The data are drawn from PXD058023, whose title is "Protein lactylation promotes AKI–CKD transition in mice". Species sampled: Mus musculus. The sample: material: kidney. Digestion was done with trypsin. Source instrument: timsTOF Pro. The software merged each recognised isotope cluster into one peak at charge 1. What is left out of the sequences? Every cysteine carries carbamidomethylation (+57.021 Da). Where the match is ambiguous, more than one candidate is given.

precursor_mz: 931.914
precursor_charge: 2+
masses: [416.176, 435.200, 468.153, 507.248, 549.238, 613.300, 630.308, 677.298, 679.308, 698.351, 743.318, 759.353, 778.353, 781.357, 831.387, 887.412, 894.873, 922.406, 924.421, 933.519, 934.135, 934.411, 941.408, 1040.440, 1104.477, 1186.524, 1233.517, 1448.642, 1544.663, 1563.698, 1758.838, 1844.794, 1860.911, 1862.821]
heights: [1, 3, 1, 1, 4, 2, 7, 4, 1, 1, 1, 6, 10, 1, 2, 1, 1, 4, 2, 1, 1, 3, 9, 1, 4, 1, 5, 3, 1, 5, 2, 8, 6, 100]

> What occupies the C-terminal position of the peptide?
The residue is arginine (R).

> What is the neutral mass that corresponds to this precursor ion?
With 1.00728 as the proton mass, (m/z − 1.00728) × 2 = 1861.813 Da.

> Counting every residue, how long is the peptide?
Residue count: 14.

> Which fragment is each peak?
parent (1862.821); y6 (778.353); y7 (941.408); b5 (630.308); b6 (759.353); y9 (1233.517); b7 (922.406); y4 (549.238); y5 (677.298); y8 (1104.477); y3 (435.200); y11-NH3 (1544.663); b4 (416.176); b9 (1186.524); y11++ (781.357)

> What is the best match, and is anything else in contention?
- SDVNK[hydroxyisobutyryl]EYYTQNMER: fairly high, 90%

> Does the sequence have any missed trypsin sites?
Zero.

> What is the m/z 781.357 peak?
The peak at m/z 781.357 comes from y11++, that is, the last 11 residues (NKEYYTQNMER), charge 2+.

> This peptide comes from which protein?
Pre-mRNA-splicing factor RBM22 (Rbm22, Q8BHS3), residues 110 to 123.